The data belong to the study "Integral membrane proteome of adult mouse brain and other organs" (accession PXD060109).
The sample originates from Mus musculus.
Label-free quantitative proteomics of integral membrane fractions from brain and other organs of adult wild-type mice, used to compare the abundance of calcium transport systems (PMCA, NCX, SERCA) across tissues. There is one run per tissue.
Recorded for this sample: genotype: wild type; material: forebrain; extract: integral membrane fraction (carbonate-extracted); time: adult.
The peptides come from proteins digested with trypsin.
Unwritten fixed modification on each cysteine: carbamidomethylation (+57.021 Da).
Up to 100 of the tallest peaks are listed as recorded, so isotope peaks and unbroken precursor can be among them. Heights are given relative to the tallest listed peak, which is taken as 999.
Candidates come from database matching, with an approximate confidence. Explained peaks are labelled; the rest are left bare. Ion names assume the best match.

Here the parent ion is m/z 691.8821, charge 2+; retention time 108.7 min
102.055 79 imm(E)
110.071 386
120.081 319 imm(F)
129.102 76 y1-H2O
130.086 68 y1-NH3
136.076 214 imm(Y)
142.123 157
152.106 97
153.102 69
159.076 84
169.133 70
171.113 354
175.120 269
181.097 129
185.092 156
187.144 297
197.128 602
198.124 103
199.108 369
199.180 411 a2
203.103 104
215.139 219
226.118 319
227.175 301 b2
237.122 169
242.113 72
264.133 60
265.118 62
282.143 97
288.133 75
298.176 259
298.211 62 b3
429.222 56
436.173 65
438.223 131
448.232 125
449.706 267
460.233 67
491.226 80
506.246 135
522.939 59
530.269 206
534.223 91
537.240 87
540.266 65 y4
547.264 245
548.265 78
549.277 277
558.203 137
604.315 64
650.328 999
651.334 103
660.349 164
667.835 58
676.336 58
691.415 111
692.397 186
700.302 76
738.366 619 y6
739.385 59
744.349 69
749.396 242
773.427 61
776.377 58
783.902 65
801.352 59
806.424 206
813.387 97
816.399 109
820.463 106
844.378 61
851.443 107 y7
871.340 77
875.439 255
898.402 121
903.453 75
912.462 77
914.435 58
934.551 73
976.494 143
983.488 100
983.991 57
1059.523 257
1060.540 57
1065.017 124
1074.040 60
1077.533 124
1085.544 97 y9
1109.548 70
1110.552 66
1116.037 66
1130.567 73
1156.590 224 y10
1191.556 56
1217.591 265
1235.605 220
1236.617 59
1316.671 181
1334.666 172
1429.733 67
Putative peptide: LLASFIPTTYEK [0.99]
Modifications: none; Theoretical neutral mass: 1381.7493 Da; Precursor mass error: +0.2 ppm; Cleavages seen: 5 of 11; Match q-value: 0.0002; From protein: Sphingomyelin phosphodiesterase 3 (Smpd3, Q9JJY3); Location: 34-45; Species: Mus musculus